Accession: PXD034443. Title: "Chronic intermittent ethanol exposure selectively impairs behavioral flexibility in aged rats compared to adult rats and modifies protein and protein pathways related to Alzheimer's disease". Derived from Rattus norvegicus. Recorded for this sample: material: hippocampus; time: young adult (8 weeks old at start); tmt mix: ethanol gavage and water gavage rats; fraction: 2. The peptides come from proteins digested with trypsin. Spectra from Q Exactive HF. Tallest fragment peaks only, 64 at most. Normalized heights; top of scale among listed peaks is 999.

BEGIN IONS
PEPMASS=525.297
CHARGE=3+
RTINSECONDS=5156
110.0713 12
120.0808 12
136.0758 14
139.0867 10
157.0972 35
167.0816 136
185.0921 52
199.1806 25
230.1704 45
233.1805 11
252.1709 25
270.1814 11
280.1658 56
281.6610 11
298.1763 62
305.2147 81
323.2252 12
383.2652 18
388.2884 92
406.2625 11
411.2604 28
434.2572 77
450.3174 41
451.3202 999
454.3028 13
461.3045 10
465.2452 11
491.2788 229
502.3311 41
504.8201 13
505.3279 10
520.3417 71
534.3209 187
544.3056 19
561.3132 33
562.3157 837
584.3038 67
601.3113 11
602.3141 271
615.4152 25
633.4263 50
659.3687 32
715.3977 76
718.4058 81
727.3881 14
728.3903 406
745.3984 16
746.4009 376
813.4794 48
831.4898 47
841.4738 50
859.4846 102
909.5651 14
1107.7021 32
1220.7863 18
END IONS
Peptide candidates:
* [TMTpro]-EGAPSLLC[Trioxidation]K[TMTpro] (prob. 90%)
Modified residues: a TMTpro tag on the N-terminus, trioxidation on C8 and a TMTpro tag on K9
Matched intensity: 85%
Bonds covered: 8 of 8
From protein: Neurochondrin (Ncdn, O35095)
Observed mass: 1572.869 Da
Residues whose order the peaks leave open: none
Peak assignments: y1 (451.3202), b3 (562.3157), b5-H2O (728.3903), b5 (746.4009), y2 (602.3141), b2 (491.2788), a3 (534.3209), int PS-H2O (167.0816), b6 (859.4846), cleaved tag (305.2147), a5 (718.4058), b1 (434.2572), y3 (715.3977), y2-H2O (584.3038), int PSL (298.1763), int PSL-H2O (280.1658), int PS (185.0921), b6-H2O (841.4738), a6 (831.4898), int PS-CO (157.0972), b4 (659.3687), int PSLL (411.2604), b3-H2O (544.3056), a1 (406.2625)